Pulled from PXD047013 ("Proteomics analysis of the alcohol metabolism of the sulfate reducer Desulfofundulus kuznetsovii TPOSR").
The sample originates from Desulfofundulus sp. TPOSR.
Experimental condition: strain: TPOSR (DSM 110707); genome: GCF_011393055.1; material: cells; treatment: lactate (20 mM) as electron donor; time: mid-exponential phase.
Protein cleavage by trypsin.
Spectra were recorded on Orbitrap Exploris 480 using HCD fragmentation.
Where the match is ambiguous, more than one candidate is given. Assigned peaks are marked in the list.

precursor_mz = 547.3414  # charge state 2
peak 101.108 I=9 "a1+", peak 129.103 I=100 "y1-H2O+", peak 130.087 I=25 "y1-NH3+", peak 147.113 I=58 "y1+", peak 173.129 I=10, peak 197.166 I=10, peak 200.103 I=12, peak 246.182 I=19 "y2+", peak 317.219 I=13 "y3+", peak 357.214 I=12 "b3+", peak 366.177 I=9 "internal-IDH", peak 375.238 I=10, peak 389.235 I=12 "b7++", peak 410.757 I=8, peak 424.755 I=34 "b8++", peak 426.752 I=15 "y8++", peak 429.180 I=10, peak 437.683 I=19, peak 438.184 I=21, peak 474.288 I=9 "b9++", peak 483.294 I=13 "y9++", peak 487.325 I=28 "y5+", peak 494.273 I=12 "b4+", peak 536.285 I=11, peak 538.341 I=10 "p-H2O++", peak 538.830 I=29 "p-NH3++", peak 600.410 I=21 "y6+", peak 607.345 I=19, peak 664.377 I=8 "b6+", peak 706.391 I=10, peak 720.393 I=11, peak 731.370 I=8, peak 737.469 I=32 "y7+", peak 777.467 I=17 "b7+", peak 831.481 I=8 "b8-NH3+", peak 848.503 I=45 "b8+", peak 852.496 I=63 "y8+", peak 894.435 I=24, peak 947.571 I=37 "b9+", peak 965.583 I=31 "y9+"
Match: KIDHIGIAVK [99%]
Modified residues: none
Precursor mass error: +2.5 ppm
Backbone bonds with an ion: 9 of 9
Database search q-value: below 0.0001
Residues the ladder does not order: none